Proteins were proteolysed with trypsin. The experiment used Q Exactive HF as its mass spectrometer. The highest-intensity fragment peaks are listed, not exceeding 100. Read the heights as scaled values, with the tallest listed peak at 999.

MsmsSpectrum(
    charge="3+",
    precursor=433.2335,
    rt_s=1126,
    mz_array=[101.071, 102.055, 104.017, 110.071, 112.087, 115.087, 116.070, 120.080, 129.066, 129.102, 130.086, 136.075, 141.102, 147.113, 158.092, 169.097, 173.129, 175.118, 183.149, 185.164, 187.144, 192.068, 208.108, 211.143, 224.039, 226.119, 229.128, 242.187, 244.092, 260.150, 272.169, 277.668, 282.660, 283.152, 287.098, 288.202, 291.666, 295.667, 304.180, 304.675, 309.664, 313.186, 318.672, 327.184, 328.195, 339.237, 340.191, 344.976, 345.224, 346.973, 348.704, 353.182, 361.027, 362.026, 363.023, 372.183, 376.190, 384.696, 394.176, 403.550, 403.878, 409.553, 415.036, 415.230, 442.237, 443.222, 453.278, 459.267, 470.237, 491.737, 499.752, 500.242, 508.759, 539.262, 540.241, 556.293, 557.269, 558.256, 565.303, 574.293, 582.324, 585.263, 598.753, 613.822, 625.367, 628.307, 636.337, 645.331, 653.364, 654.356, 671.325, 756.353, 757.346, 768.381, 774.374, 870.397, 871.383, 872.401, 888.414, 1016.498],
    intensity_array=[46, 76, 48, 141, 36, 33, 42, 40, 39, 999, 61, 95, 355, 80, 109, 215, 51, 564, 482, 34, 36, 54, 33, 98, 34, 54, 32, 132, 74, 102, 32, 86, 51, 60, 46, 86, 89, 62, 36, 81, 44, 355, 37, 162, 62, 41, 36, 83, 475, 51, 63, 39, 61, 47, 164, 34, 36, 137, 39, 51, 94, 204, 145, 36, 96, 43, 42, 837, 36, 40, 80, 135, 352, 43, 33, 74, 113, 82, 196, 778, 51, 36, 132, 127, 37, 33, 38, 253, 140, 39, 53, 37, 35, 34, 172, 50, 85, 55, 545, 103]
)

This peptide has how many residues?
Residue count: 12.

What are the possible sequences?
APIKNEADNGLR, almost certain, 99%

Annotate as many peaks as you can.
Imm-E 102.055; Imm-R-NH3 112.087; a2 141.102; y1-NH3 158.092; b2 169.097; y1 175.118; internal-PI-CO 183.149; internal-PI 211.143; internal-IK 242.187; internal-NE 244.092; internal-DNG 287.098; y2 288.202; b6-NH3++ 318.672; b6++ 327.184; y3-NH3 328.195; internal-PIK 339.237; y3 345.224; y11+++ 409.553; y4-NH3 442.237; internal-KNEA 443.222; internal-PIKN 453.278; y4 459.267; y9-H2O++ 499.752; y9-NH3++ 500.242; y9++ 508.759; y5-NH3 557.269; y10++ 565.303; y5 574.293; internal-PIKNE 582.324; y11++ 613.822; a6 625.367; y6-NH3 628.307; b6-NH3 636.337; y6 645.331; b6 653.364; y7-NH3 757.346; y7 774.374; y8-H2O 870.397; y8-NH3 871.383; y8 888.414